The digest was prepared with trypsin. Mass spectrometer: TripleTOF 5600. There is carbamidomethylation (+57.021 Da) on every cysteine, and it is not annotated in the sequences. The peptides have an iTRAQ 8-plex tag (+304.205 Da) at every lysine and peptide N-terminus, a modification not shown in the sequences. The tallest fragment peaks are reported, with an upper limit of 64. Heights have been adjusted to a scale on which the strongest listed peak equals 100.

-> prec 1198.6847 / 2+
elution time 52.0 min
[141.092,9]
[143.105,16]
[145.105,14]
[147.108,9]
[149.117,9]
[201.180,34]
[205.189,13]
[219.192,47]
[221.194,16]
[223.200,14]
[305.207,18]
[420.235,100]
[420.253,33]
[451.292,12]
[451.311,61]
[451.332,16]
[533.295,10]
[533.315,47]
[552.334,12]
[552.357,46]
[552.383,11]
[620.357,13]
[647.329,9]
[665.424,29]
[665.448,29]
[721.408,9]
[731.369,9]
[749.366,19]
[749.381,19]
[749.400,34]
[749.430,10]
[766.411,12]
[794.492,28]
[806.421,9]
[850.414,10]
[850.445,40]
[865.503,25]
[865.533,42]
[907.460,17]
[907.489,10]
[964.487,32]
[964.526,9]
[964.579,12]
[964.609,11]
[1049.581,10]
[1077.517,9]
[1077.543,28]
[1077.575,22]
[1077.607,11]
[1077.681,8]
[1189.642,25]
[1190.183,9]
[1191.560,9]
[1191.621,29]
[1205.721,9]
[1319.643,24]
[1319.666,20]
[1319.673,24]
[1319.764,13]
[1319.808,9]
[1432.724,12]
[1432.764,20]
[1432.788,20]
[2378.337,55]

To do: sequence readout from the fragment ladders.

From precursor m/z 1198.6847 and charge 2+, the neutral mass comes to 2395.355 Da.

y series read C-terminus first; origin at water plus a proton (19.018):
y1 451.311: +432.293 = K(+304.21)
y2 552.357: +101.046 = T
y3 665.448: +113.091 = L/I
y4 794.492: +129.044 = E
y5 865.533: +71.041 = A
y6 964.609: +99.076 = V
y7 1077.681: +113.072 = L/I
y8 1205.721: +128.040 = Q
y9 1319.764: +114.043 = N
Last y -> MH+ (whole peptide): 1076.60 = residues not identified by this step

b series, read from the N-terminus, beginning at a proton (1.007):
b1 420.235: +419.228 = D with the terminal +304.21
b2 533.315: +113.080 = L/I
b3 620.357: +87.042 = S
b4 749.400: +129.043 = E
b5 850.445: +101.045 = T
b6 907.460: +57.015 = G
b7 964.487: +57.027 = G
b8 1077.575: +113.088 = L/I
b9 1191.621: +114.046 = N
b10 1319.673: +128.052 = Q
b11 1432.764: +113.091 = L/I

The spectrum matches DLSETGGLNQLVAELTK, whose calculated mass is 2395.342 Da. These steps cannot tell L from I.

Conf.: confident, 99%
Fragment assignments: 420.235 -> b(1)+, 451.311 -> y(1)+, 533.315 -> b(2)+, 552.357 -> y(2)+, 620.357 -> b(3)+, 665.448 -> y(3)+, 721.408 -> a(4)+, 749.400 -> b(4)+, 794.492 -> y(4)+, 850.445 -> b(5)+, 865.533 -> y(5)+, 907.460 -> b(6)+, 964.487 -> b(7)+, 964.609 -> y(6)+, 1049.581 -> a(8)+, 1077.575 -> b(8)+, 1077.681 -> y(7)+, 1190.183 -> prec-NH3++, 1191.621 -> b(9)+, 1205.721 -> y(8)+, 1319.673 -> b(10)+, 1319.764 -> y(9)+, 1432.764 -> b(11)+